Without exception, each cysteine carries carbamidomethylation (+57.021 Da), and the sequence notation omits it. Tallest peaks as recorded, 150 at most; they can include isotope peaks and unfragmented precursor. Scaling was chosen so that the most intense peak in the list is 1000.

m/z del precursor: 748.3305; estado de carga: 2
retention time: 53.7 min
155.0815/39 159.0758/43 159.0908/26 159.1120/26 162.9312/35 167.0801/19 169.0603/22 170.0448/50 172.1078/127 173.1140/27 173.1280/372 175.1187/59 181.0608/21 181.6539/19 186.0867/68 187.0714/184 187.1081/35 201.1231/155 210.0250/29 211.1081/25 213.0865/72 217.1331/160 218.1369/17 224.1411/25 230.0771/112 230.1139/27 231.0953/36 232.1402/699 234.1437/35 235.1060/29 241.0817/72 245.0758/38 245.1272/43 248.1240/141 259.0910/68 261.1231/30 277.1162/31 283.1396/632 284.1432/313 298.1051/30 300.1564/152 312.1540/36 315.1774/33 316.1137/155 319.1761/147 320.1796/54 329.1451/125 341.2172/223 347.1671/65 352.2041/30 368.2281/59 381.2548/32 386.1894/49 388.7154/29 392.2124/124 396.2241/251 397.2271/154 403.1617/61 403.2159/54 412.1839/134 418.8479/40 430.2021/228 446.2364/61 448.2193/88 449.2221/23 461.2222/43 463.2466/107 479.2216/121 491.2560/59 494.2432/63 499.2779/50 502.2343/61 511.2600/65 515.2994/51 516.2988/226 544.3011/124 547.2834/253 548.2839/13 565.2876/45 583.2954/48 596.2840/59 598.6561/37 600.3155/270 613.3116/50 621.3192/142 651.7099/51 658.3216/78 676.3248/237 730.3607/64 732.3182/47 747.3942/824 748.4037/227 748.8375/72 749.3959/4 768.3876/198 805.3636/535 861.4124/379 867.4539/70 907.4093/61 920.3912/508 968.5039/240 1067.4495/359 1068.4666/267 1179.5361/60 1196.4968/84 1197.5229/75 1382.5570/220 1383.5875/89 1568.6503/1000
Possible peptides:
1. IGEEFDEETVDGR 0.99
Chemical formula: C62H94N16O27; Theoretical neutral mass: 1494.6474 Da; Share of listed intensity explained: 25%; Cleavages seen: 11 of 12; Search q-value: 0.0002; Order not fixed by the main ion series: G2-E3
Fragment assignments: y1+ 175.1187, y2+ 232.1402, int GEE-H2O 298.1051, b3+ 300.1564, int GEE 316.1137, y3+ 347.1671, y4+ 446.2364, y5+ 547.2834, y5+ M+1 548.2839, y6-H2O+ 658.3216, y6+ 676.3248, y7+ 805.3636, y8+ 920.3912, y9+ 1067.4495, y10+ 1196.4968, y12+ 1382.5570

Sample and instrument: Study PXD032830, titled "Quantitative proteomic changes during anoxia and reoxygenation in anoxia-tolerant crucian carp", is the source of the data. Conditions of this sample: organism: Carassius carassius. Proteolytic enzyme: trypsin. Tandem mass spectra were obtained on Q Exactive.